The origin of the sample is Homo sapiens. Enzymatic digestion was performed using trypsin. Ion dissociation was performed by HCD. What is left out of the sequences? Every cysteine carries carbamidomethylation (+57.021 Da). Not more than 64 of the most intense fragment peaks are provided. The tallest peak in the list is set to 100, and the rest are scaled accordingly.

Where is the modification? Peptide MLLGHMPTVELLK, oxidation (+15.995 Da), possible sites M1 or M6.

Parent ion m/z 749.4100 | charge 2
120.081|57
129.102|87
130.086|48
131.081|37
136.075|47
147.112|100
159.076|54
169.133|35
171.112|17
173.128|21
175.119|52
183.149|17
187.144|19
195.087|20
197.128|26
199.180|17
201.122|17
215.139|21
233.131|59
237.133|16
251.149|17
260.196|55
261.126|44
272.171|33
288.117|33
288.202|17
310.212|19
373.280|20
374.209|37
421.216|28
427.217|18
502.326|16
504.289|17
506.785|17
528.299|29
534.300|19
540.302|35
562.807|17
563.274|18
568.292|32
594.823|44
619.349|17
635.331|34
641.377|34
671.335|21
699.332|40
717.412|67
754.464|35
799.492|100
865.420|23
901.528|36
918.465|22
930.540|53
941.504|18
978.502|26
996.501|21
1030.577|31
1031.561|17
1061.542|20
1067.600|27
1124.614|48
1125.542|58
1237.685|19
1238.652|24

The modified site is M1, giving M[+15.9949]LLGHMPTVELLK. Looking at b2 at 261.126, y8 at 930.540 and y10 at 1124.614, the match is with M1, not with M6.

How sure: 0.99
Fragment ions: 147.112 is y1 | 260.196 is y2 | 373.280 is y3 | 502.326 is y4 | 799.492 is y7 | 930.540 is y8 | 1067.600 is y9 | 534.300 is y9^2 | 1124.614 is y10 | 562.807 is y10^2 | 1237.685 is y11 | 619.349 is y11^2 | 261.126 is b2 | 374.209 is b3 | 568.292 is b5 | 699.332 is b6 | 996.501 is b9 | 1125.542 is b10 | 563.274 is b10^2 | 129.102 is y1-H2O | 130.086 is y1-NH3 | 197.128 is b2-CH4SO | 310.212 is b3-CH4SO | 504.289 is b5-CH4SO | 635.331 is b6-CH4SO | 1061.542 is b10-CH4SO | 233.131 is a2 | 671.335 is a6 | 717.412 is precursor-CH4SO^2 | 171.112 is internal-LG | 173.128 is internal-TV-CO | 195.087 is internal-GH | 201.122 is internal-TV | 427.217 is internal-PTVE | 540.302 is internal-PTVEL